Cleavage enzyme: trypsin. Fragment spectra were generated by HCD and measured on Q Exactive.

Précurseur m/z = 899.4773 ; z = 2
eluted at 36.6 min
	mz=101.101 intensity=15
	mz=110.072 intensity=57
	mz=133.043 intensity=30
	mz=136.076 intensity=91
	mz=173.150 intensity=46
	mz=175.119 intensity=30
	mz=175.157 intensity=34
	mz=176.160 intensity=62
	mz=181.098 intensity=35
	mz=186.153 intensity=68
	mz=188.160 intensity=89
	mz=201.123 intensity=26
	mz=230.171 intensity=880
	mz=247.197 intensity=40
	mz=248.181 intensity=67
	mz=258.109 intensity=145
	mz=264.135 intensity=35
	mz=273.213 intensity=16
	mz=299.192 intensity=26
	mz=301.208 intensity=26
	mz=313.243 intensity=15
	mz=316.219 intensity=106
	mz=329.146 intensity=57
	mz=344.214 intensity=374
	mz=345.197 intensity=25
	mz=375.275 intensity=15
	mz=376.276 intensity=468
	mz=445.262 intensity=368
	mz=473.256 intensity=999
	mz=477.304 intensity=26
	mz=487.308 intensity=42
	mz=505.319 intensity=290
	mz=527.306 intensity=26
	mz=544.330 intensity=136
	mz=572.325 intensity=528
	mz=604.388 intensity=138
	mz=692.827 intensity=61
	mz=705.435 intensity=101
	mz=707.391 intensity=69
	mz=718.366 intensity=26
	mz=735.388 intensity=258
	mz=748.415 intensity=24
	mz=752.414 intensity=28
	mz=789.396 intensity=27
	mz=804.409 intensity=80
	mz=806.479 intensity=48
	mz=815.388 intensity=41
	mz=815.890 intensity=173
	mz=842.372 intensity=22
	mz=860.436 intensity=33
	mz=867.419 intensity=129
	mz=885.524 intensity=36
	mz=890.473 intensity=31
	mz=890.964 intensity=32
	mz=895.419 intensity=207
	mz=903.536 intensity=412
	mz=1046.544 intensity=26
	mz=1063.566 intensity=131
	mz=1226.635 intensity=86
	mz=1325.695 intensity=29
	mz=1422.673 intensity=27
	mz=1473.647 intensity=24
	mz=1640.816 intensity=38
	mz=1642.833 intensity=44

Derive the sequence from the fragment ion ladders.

For precursor m/z 899.4773 and charge 2+: neutral mass 1796.940 Da.

y series read C-terminus first; origin at water plus a proton (19.018):
y1 376.276: +357.258 = K(+229.16)
y2 505.319: +129.043 = E
y3 604.388: +99.069 = V
y4 705.435: +101.047 = T
y5 806.479: +101.044 = T
y6 903.536: +97.057 = P
y7 1063.566: +160.030 = C(+57.02)
y8 1226.635: +163.069 = Y
y9 1325.695: +99.060 = V
End of the y ladder to MH+: 472.25 = a gap consistent with D + Q, or E + N, or G + W, after taking off the terminal +229.16

b series, read from the N-terminus, starting from a proton (1.007):
b1 344.214: +343.207 = N with the terminal +229.16
b2 473.256: +129.042 = E
b3 572.325: +99.069 = V
b4 735.388: +163.063 = Y
b5 895.419: +160.031 = C(+57.02)
b ion 1422.673: +527.254 = an unresolved gap
(MH+ - H2O) less the final b ion: 357.26 = K(+229.16)

Match: (tmt)-NEVYC(cam)PTTVEK(tmt), calculated mass 1796.938 Da.

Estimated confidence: very strong
Ion assignments: 376.276 y1 | 505.319 y2 | 604.388 y3 | 705.435 y4 | 806.479 y5 | 903.536 y6 | 1063.566 y7 | 1226.635 y8 | 1325.695 y9 | 344.214 b1 | 473.256 b2 | 572.325 b3 | 735.388 b4 | 895.419 b5 | 1422.673 b10 | 487.308 y2-H2O | 885.524 y6-H2O | 1046.544 y7-NH3 | 718.366 b4-NH3 | 316.219 a1 | 445.262 a2 | 544.330 a3 | 707.391 a4 | 867.419 a5 | 890.473 prec-H2O++ | 890.964 prec-NH3++ | 201.123 internal TV | 133.043 C(cam) immonium | 136.076 Y immonium | 230.171 tag ion